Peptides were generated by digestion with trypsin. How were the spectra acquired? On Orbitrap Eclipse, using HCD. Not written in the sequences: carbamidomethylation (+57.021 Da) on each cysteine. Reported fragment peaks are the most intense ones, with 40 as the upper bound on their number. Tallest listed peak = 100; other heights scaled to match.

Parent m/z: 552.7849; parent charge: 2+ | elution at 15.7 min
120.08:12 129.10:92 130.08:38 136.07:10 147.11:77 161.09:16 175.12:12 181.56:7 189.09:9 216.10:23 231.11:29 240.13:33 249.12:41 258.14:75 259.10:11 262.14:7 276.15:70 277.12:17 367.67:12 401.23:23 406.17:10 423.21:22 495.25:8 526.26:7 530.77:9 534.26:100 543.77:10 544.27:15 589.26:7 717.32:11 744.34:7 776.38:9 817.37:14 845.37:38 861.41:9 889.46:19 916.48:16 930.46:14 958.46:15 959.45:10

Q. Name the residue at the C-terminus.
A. K, that is, lysine.

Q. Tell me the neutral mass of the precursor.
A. 1103.555 Da [(m/z − 1.00728) × 2].

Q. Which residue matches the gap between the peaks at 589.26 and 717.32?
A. The interval measures 128.06 and matches glutamine (Q), residue mass 128.06.

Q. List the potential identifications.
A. TSDERQQIK [0.99]

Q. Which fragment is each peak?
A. 129.10 [y1-H2O], 130.08 [y1-NH3], 147.11 [y1], 161.09 [a2], 189.09 [b2], 401.23 [y6^2], 543.77 [prec-H2O^2], 544.27 [prec-NH3^2], 589.26 [b5], 717.32 [b6], 817.37 [a7], 845.37 [b7], 916.48 [y7], 930.46 [a8], 958.46 [b8]